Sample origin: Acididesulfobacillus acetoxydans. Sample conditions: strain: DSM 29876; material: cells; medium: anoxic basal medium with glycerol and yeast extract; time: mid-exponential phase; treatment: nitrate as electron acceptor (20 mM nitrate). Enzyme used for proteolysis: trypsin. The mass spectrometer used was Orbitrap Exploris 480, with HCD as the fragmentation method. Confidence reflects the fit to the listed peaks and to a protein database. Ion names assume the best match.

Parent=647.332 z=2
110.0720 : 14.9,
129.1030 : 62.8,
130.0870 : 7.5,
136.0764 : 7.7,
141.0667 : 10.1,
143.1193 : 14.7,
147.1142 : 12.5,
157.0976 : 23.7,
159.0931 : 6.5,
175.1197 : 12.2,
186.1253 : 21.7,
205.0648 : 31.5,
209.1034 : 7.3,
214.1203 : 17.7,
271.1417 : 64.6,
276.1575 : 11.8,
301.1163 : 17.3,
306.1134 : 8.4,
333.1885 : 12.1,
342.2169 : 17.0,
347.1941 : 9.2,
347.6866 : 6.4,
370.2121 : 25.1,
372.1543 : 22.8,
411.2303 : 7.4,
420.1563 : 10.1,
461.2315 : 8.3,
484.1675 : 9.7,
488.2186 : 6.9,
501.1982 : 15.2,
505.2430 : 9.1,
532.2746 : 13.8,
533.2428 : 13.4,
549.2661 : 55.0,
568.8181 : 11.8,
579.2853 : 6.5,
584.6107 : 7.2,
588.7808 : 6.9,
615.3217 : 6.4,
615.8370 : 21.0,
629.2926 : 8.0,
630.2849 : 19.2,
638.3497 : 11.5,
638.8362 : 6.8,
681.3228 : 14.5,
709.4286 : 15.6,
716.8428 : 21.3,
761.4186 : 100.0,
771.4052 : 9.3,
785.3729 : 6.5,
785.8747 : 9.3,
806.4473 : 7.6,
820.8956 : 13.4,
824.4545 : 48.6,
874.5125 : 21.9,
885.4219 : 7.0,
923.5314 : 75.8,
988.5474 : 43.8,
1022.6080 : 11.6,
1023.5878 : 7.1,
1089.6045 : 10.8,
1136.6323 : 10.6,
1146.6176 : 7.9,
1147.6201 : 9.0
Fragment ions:
175.1197 y(1) +R
333.1885 y(3) +GT
549.2661 y(5) +SE
761.4186 y(7) +LV
988.5474 y(9) +NI
1089.6045 y(10) +T
1146.6176 y(11) +G
205.0648 b(2) +M(ox)G
306.1134 b(3) +T
420.1563 b(4) +N
533.2428 b(5) +I
141.0667 b(2)-CH4SO
505.2430 a(5)
1147.6201 y(11) isotope
Assignment: M(ox)GTNILVSEGTR (99%)
PTMs: oxidation on M1 | Chemical formula: C52H92N16O20S | Theoretical neutral mass: 1292.6395 Da | Explained intensity: 29% | Backbone bonds with an ion: 8 of 11 | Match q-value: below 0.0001 | Protein match: Beta-lactamase superfamily domain protein (DEACI_4043, A0A8S0X7D2) | Residues: 197-208 | Order taken from the database: L6-V7, S8-E9, G10-T11